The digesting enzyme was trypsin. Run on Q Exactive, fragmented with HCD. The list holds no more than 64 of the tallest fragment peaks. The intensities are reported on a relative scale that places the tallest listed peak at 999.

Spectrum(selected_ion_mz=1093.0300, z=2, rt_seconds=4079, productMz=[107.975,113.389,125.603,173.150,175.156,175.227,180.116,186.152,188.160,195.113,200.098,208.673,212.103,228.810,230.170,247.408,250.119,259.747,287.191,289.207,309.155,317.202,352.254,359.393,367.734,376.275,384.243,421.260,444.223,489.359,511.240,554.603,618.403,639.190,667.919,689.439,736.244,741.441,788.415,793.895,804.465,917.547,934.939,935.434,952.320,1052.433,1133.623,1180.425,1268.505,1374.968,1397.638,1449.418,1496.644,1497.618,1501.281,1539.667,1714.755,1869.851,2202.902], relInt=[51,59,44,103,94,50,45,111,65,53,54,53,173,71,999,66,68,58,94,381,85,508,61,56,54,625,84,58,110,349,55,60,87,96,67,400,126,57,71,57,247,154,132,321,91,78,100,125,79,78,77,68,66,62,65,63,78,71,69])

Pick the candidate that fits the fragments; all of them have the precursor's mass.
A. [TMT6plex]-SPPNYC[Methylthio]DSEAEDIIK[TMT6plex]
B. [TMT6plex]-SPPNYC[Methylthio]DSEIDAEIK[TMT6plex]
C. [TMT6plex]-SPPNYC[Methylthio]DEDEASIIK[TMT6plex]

Answer: B, [TMT6plex]-SPPNYC[Methylthio]DSEIDAEIK[TMT6plex].

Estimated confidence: high, 99%
Matched peaks: int PP 195.113, int PN 212.103, intact tag 230.170, a1 289.207, int PPN 309.155, b1 317.202, y1 376.275, y2 489.359, y3 618.403, int PNYC[Methylthio]D 639.190, y4 689.439, int PPNYC[Methylthio]D 736.244, b5 788.415, y5 804.465, y6 917.547, y14++ 934.939, b7 1052.433, y8 1133.623, b9 1268.505, y10 1397.638